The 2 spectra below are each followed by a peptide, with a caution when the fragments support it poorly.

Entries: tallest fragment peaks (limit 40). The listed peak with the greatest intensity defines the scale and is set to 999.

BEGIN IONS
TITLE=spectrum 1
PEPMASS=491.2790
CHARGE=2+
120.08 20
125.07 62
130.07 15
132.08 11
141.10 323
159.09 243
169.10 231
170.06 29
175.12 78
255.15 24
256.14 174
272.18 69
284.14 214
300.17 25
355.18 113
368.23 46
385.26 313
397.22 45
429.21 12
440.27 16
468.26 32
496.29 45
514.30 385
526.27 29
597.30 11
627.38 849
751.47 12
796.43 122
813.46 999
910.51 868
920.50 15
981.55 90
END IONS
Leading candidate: APWLEPLR (prob. 99%)
Calculated monoisotopic mass: 980.5444 Da
Error: -0.9 ppm
Explained intensity: 97%
Bonds covered: 6 of 7
Fragment ions:
141.10,a2
159.09,Imm-W
169.10,b2
175.12,y1
256.14,int. PW-CO
272.18,int. WL-CO
284.14,int. PW
300.17,int. WL
355.18,b3
368.23,y3-NH3
385.26,y3
397.22,int. PWL
429.21,int. WLE
440.27,a4
468.26,b4
496.29,y4-H2O
514.30,y4
526.27,int. PWLE
597.30,b5
627.38,y5
796.43,y6-NH3
813.46,y6
910.51,y7
981.55,p

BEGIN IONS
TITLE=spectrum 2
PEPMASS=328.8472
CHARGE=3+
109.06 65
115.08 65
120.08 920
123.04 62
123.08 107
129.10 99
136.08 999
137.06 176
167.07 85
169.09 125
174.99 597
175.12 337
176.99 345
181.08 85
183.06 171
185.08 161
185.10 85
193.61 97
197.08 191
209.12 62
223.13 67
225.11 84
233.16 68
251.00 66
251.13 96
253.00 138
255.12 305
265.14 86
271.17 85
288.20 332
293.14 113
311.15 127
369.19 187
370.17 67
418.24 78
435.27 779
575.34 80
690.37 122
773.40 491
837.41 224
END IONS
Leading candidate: KGNSYFIR (prob. 45%); alternatively KGNSYFLR (prob. 45%)
Fragment ions for the first candidate:
120.08,Imm-F
136.08,Imm-Y
175.12,y1
185.10,b4-H2O^2
271.17,y2-NH3
288.20,y2
369.19,b4-H2O
370.17,b4-NH3
418.24,y3-NH3
435.27,y3

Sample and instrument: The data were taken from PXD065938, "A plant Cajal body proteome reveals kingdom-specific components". Material from Nicotiana benthamiana was analysed. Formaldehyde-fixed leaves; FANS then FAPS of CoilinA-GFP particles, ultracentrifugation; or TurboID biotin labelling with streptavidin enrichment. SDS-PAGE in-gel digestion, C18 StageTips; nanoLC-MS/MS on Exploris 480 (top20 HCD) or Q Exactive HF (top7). Recorded for this sample: material: leaf nuclear fractions and isolated Cajal bodies; extract: fluorescence-activated sorted nuclei and particles, crosslink reversed; method: label-free, Orbitrap Exploris 480, top20 HCD; pooled peak list. Digestion of the proteins employed trypsin. Fragment peaks have been charge-reduced to 1+ wherever their charge could be determined.